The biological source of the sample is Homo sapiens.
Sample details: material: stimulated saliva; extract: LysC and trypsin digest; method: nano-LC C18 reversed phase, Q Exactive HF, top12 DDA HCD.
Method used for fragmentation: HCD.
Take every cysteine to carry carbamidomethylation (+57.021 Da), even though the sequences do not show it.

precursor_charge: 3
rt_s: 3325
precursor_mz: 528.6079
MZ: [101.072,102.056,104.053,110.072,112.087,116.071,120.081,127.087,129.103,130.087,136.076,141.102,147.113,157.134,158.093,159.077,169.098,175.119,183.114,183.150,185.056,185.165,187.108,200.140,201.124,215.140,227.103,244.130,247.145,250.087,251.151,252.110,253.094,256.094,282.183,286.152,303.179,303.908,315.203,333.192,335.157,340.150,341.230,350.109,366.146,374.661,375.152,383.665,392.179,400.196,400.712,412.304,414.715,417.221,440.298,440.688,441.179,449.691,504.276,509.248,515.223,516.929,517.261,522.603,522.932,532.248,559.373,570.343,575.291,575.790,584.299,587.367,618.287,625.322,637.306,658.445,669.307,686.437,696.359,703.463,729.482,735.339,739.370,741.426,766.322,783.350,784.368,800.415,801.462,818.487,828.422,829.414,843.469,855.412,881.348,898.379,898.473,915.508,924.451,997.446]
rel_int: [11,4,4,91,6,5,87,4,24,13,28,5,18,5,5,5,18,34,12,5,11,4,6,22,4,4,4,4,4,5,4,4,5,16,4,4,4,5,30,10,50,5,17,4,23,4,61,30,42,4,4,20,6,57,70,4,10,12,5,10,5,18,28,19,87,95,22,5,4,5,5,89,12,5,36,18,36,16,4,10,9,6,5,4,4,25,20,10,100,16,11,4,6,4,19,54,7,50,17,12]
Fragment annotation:
175.119,y1
303.179,y2
417.221,y3
532.248,y4
669.307,y5
335.157,y5++
783.350,y6
392.179,y6++
898.379,y7
449.691,y7++
997.446,y8
341.230,b3
440.298,b4
587.367,b5
686.437,b6
801.462,b7
915.508,b8
584.299,b10++
158.093,y1-NH3
286.152,y2-NH3
400.196,y3-NH3
515.223,y4-NH3
766.322,y6-NH3
383.665,y6-NH3++
881.348,y7-NH3
440.688,y7-H2O++
441.179,y7-NH3++
570.343,b5-NH3
898.473,b8-NH3
575.291,b10-H2O++
575.790,b10-NH3++
412.304,a4
559.373,a5
658.445,a6
522.603,precursor-H2O+++
522.932,precursor-NH3+++
247.145,internal-VF
252.110,internal-NH
253.094,internal-HD
101.072,immonium Q
110.072,immonium H
112.087,immonium R-NH3
120.081,immonium F
ID: RALVFVDNHDNQR (0.99)
Mass error: +3.4 ppm | Matched intensity: 66% | Neutral mass: 1582.802 Da